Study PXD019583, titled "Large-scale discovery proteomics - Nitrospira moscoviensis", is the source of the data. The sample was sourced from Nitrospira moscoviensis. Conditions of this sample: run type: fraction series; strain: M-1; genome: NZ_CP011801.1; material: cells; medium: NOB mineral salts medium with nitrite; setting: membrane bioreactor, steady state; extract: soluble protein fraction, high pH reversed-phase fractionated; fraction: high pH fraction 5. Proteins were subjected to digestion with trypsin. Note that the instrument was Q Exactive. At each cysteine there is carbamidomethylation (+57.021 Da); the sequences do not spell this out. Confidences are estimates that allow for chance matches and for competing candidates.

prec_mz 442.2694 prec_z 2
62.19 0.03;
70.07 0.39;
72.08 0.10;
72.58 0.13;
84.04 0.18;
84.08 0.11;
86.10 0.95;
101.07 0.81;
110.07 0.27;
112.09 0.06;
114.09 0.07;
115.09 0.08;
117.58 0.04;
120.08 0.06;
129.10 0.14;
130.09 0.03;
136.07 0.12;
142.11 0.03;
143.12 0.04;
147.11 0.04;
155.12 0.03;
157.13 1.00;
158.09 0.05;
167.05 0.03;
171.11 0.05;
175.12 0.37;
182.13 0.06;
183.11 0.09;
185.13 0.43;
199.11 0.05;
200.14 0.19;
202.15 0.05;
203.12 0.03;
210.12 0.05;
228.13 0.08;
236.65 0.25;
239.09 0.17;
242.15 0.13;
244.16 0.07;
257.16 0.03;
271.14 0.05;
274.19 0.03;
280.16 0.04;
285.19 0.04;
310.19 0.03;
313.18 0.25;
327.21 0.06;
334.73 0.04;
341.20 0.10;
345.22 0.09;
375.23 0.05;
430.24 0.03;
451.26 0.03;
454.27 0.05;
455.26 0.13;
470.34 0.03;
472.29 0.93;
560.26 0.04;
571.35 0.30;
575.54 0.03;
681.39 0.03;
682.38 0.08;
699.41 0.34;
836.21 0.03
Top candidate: ALQVPTVR (prob. 0.99)
Mods: none
Elemental formula: C39H70N12O11
Cleavages seen: 6 of 7
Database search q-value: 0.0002
Taxon: Nitrospira moscoviensis
Observed mass: 882.524 Da
Fragment ions:
62.19 0.03 (?);
70.07 0.39 (imm P);
72.08 0.10 (imm V);
72.58 0.13 (?);
84.04 0.18 (imm Q-NH3);
84.08 0.11 (?);
86.10 0.95 (imm L/I);
101.07 0.81 (imm Q);
110.07 0.27 (?);
112.09 0.06 (imm R-NH3);
114.09 0.07 (?);
115.09 0.08 (?);
117.58 0.04 (?);
120.08 0.06 (?);
129.10 0.14 (?);
130.09 0.03 (?);
136.07 0.12 (?);
142.11 0.03 (?);
143.12 0.04 (?);
147.11 0.04 (?);
155.12 0.03 (?);
157.13 1.00 (a2+);
158.09 0.05 (y1-NH3+);
167.05 0.03 (?);
171.11 0.05 (int(PT-CO));
175.12 0.37 (y1+);
182.13 0.06 (?);
183.11 0.09 (?);
185.13 0.43 (b2+);
199.11 0.05 (int(PT));
200.14 0.19 (?);
202.15 0.05 (?);
203.12 0.03 (?);
210.12 0.05 (?);
228.13 0.08 (y4-NH3++);
236.65 0.25 (y4++);
239.09 0.17 (?);
242.15 0.13 (int(LQ));
244.16 0.07 (?);
257.16 0.03 (y2-NH3+);
271.14 0.05 (?);
274.19 0.03 (y2+);
280.16 0.04 (?);
285.19 0.04 (a3+);
310.19 0.03 (?);
313.18 0.25 (b3+);
327.21 0.06 (?);
334.73 0.04 (?);
341.20 0.10 (y6-H2O++);
345.22 0.09 (?);
375.23 0.05 (y3+);
430.24 0.03 (?);
451.26 0.03 (?);
454.27 0.05 (y4-H2O+);
455.26 0.13 (y4-NH3+);
470.34 0.03 (?);
472.29 0.93 (y4+);
560.26 0.04 (?);
571.35 0.30 (y5+);
575.54 0.03 (?);
681.39 0.03 (?);
682.38 0.08 (y6-NH3+);
699.41 0.34 (y6+);
836.21 0.03 (?)